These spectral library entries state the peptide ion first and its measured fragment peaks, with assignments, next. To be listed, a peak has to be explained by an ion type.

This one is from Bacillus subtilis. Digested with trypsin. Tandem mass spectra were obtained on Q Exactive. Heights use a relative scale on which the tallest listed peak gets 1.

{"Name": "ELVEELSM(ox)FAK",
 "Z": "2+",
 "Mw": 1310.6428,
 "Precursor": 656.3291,
 "msms": [[102.055, 0.13, "a1"], [120.081, 0.35, "immonium F"], [129.102, 0.33, "y1-18"], [130.086, 0.07, "y1-17"], [147.113, 0.33, "y1"], [201.124, 0.26, "y2-17"], [215.138, 1.00, "a2"], [218.148, 0.04, "y2"], [225.123, 0.21, "b2-18"], [243.132, 0.83, "b2"], [324.190, 0.20, "b3-18"], [342.199, 0.11, "b3"], [358.163, 0.07, "internal VEE"], [365.216, 0.15, "y3"], [453.237, 0.05, "b4-18"], [512.259, 0.06, "y4"], [599.284, 0.41, "y5"], [712.378, 0.36, "y6"], [841.411, 0.49, "y7"], [952.433, 0.07, "y8-18"], [953.437, 0.08, "y8-17"], [970.450, 0.55, "y8"], [1005.521, 0.19, "y9-64"], [1069.534, 0.32, "y9"]]}
Estimated confidence: almost certain, 99%

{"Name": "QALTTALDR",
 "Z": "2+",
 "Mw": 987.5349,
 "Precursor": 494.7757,
 "msms": [[101.072, 0.13, "a1"], [145.096, 0.17, "internal TA-28"], [155.082, 0.19, "internal TA-18"], [157.134, 0.03, "internal AL-28"], [158.093, 0.03, "y1-17"], [172.106, 0.25, "a2"], [173.091, 0.11, "internal TA"], [175.118, 0.48, "y1"], [182.093, 0.38, "b2-18"], [183.075, 0.06, "b2-17"], [185.092, 0.06, "internal TT-18"], [185.127, 0.03, "internal AL"], [187.144, 0.08, "internal LT-28"], [197.128, 0.02, "internal LT-18"], [200.102, 0.24, "b2"], [203.102, 0.03, "internal TT"], [215.137, 0.11, "internal LT"], [290.144, 0.06, "y2"], [295.178, 0.10, "b3-18"], [296.161, 0.12, "b3-17"], [313.189, 0.12, "b3"], [397.206, 0.11, "b4-17"], [403.229, 0.18, "y3"], [474.261, 0.45, "y4"], [485.772, 1.00, "p-18^2"], [557.302, 0.02, "y5-18"], [575.312, 0.69, "y5"], [658.356, 0.02, "y6-18"], [676.360, 0.80, "y6"], [771.432, 0.06, "y7-18"], [789.447, 0.72, "y7"], [796.411, 0.03, "b8-18"], [860.482, 0.17, "y8"]]}
Estimated confidence: almost certain, 99%

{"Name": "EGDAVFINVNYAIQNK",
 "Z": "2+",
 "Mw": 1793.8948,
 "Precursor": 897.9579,
 "msms": [[102.055, 0.07, "a1"], [120.081, 0.20, "immonium F"], [129.102, 0.22, "y1-18"], [130.086, 0.06, "y1-17"], [136.075, 0.17, "immonium Y"], [143.119, 0.05, "internal AV-28"], [147.113, 0.17, "y1"], [169.061, 0.07, "b2-18"], [171.113, 0.06, "internal AV"], [187.071, 0.06, "b2"], [214.118, 0.06, "internal NV"], [228.133, 0.13, "internal IN"], [244.090, 0.21, "internal GDA"], [261.156, 0.22, "y2"], [284.089, 0.51, "b3-18"], [286.140, 0.07, "internal DAV"], [302.098, 0.48, "b3"], [343.162, 0.19, "internal GDAV"], [345.142, 0.23, "a4"], [349.148, 0.08, "internal NYA"], [355.122, 0.59, "b4-18"], [371.200, 0.16, "y3-18"], [372.186, 0.16, "y3-17"], [373.134, 0.71, "b4"], [375.201, 0.09, "internal FIN"], [389.210, 0.26, "y3"], [444.205, 0.39, "a5"], [454.190, 0.36, "b5-18"], [472.200, 0.33, "b5"], [491.220, 0.06, "internal NVNY"], [502.298, 0.34, "y4"], [573.342, 0.30, "y5"], [591.277, 0.06, "a6"], [601.262, 0.19, "b6-18"], [619.263, 0.19, "b6"], [736.393, 0.15, "y6"], [833.404, 0.07, "y7-17"], [850.442, 0.47, "y7"], [949.492, 0.23, "y8"], [1063.544, 0.93, "y9"], [1176.616, 0.53, "y10"], [1306.655, 0.06, "y11-17"], [1323.686, 1.00, "y11"], [1422.778, 0.13, "y12"]]}
Estimated confidence: almost certain, 99%

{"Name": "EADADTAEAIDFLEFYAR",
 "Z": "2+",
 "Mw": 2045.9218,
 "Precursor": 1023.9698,
 "msms": [[173.092, 0.12, "a2"], [175.118, 0.14, "y1"], [183.075, 0.12, "b2-18"], [187.071, 0.11, "internal AD"], [201.086, 0.12, "b2"], [217.082, 0.09, "internal DT"], [246.154, 0.12, "y2"], [258.108, 0.06, "internal ADA"], [288.120, 0.09, "a3"], [298.100, 0.45, "b3-18"], [311.138, 0.06, "internal FY"], [316.111, 0.25, "b3"], [369.140, 0.10, "b4-18"], [373.134, 0.14, "internal ADAD"], [387.150, 0.08, "b4"], [409.223, 0.13, "y3"], [417.158, 0.07, "internal DTAE"], [484.161, 0.12, "b5-18"], [556.280, 0.33, "y4"], [585.214, 0.31, "b6-18"], [603.225, 0.12, "b6"], [656.246, 0.13, "b7-18"], [674.261, 0.14, "b7"], [685.323, 0.30, "y5"], [798.397, 0.11, "y6"], [803.299, 0.10, "b8"], [856.323, 0.08, "b9-18"], [945.468, 0.52, "y7"], [1060.489, 0.92, "y8"], [1173.601, 0.76, "y9"], [1244.633, 1.00, "y10"], [1355.662, 0.08, "y11-18"], [1373.661, 0.82, "y11"], [1444.685, 0.59, "y12"], [1545.719, 0.29, "y13"]]}
Estimated confidence: almost certain, 99%

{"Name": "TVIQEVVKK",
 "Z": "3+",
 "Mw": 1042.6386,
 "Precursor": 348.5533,
 "msms": [[101.071, 0.14, "immonium Q"], [102.055, 0.03, "immonium E"], [129.102, 0.33, "y1-18"], [130.086, 0.07, "y1-17"], [147.113, 0.10, "y1"], [173.129, 1.00, "a2"], [183.113, 0.02, "b2-18"], [185.164, 0.10, "internal VI-28"], [201.124, 0.15, "b2"], [213.159, 0.04, "internal VI"], [228.170, 0.07, "internal VK"], [242.149, 0.14, "internal IQ"], [257.199, 0.02, "y2-18"], [258.109, 0.04, "internal QE"], [275.207, 0.11, "y2"], [328.186, 0.01, "internal EVV"], [356.722, 0.09, "y6-18^2"], [357.175, 0.02, "internal QEV"], [357.214, 0.14, "y6-17^2"], [365.727, 0.04, "y6^2"], [371.194, 0.03, "internal IQE"], [374.273, 0.07, "y3"], [422.266, 0.18, "y7^2"], [456.246, 0.01, "internal QEVV"], [470.261, 0.02, "internal VIQE"], [471.802, 0.01, "y8^2"], [473.343, 0.06, "y4"], [584.371, 0.01, "y5-18"], [602.386, 0.26, "y5"], [712.430, 0.04, "y6-18"], [713.427, 0.13, "y6-17"], [730.444, 0.22, "y6"]]}
Estimated confidence: almost certain, 99%